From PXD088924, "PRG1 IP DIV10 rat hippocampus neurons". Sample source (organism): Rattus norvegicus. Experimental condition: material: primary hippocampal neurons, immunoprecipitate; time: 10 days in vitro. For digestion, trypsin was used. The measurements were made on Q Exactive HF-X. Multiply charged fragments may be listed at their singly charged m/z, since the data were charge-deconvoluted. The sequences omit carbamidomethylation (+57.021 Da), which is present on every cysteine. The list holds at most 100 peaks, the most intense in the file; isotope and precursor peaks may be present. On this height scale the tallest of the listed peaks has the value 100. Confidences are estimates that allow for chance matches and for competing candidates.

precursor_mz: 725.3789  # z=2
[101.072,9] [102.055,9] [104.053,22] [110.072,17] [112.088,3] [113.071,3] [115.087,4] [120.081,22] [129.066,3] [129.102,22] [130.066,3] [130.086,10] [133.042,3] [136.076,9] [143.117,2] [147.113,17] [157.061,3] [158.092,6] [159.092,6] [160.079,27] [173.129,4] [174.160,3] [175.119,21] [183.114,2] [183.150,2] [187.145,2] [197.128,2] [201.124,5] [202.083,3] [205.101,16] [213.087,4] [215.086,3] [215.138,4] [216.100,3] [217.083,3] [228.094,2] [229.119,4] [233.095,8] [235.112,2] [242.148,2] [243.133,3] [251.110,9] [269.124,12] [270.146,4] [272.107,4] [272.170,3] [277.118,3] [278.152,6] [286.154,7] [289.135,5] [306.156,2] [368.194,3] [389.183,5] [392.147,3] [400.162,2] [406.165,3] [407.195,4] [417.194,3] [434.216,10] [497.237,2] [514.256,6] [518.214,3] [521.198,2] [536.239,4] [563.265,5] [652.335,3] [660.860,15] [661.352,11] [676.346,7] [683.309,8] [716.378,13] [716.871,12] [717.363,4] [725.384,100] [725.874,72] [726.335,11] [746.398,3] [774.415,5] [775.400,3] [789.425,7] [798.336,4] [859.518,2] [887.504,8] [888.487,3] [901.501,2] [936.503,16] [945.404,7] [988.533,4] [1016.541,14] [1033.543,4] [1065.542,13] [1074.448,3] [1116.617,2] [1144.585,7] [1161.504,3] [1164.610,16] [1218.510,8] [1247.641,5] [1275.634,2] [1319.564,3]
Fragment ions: y1 +R = 175.119, y2 +M = 306.156, y3 +Q = 434.216, y4 +E = 563.265, y5 +L = 676.346, y6 +I = 789.425, y7 +F = 936.503, y8 +E = 1065.542, y9 +V = 1164.610, y10^2+ +R = 660.860, b2 +ER = 286.154, b4 +VE = 514.256, b6 +FI = 774.415, b7 +L = 887.504, b8 +E = 1016.541, b9 +Q = 1144.585, b10 +M = 1275.634, y1-NH3 = 158.092, y2-NH3 = 289.135, y3-NH3 = 417.194, y10-NH3^2+ = 652.335, b2-NH3 = 269.124, b3-NH3 = 368.194, b4-NH3 = 497.237, a1 = 102.055, a10 = 1247.641, precursor-H2O^2+ = 716.378, precursor-NH3^2+ = 716.871, precursor^2+ = 725.384, internal VE-CO = 201.124, internal LE-CO = 215.138, internal VE = 229.119, internal LE = 243.133, internal EF = 277.118, imm(Q) = 101.072, imm(M) = 104.053, imm(R-NH3) = 112.088, imm(F) = 120.081
Call: ERVEFILEQMR
Confidence: 0.99
PTMs: none
Formula: C63H104N18O19S
Monoisotopic mass: 1448.7446 Da
Precursor mass error: -0.9 ppm
Explained intensity: 50%
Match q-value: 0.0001